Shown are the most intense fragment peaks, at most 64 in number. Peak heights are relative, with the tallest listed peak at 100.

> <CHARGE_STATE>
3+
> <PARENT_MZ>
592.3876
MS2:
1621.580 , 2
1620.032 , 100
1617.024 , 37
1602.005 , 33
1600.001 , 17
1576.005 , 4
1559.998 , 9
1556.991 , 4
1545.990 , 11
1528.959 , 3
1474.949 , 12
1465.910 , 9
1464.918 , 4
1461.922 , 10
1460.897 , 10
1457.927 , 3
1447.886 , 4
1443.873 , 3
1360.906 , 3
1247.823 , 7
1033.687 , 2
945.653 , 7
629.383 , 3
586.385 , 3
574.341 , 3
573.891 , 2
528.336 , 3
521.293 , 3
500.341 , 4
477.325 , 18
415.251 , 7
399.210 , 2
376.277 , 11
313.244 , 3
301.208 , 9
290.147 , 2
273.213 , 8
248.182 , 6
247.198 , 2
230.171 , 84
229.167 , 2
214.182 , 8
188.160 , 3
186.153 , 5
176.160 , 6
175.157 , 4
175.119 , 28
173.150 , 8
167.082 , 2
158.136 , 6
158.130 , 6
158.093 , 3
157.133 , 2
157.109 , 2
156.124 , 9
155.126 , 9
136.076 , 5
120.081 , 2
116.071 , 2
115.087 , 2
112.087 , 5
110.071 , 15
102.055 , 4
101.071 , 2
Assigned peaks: intact tag 230.17, y1 175.12, y9 1474.95, b1 301.21, a1 273.21, b2 415.25, y7 1247.82, imm(R-NH3) 112.09, a3 500.34, parent-H2O+++ 586.39, y9-NH3 1457.93, b3 528.34, y8 1360.91, b4 629.38, y1-NH3 158.09, y5 1033.69, y1-H2O 157.11, y6++ 573.89
Sequence: [TMT6plex]-ANITLSGK[TMT6plex]K[TMT6plex]R
Match confidence: confident
Not ruled out: none
Modified residues: a TMT 6/10/11-plex tag on the N-terminus, a TMT 6/10/11-plex tag on K8 and a TMT 6/10/11-plex tag on K9 | Formula: C70[13C]12H146N19[15N]3O20 | Calculated monoisotopic mass: 1774.1397 Da | Cleavages seen: 6 of 9 | Source protein: Uncharacterized protein C11orf98 (C11orf98, E9PRG8) | Protein positions: 60-69 | Organism: Homo sapiens | Precursor neutral mass: 1774.141 Da

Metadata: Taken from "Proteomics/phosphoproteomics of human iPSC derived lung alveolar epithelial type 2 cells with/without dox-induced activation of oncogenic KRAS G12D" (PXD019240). Source species: Homo sapiens. Tryptic digestion, TMT 10-plex labelling of eight samples, pooling, basic reversed-phase HPLC into 12 fractions; each fraction analysed directly for proteome and after phosphopeptide enrichment; HCD on Q Exactive HF-X; MaxQuant/Andromeda peak lists. Conditions of this sample: strain: iPSC line with NKX2-1 GFP and SFTPC tdTomato reporters; material: iPSC-derived alveolar epithelial type 2 cells; genotype: doxycycline-inducible KRAS G12D in AAVS1; extract: whole proteome; tmt mix: doxycycline vs vehicle. The peptides result from digestion with trypsin. Source instrument: Q Exactive HF-X. Note that fragments of known charge are reported as if singly charged.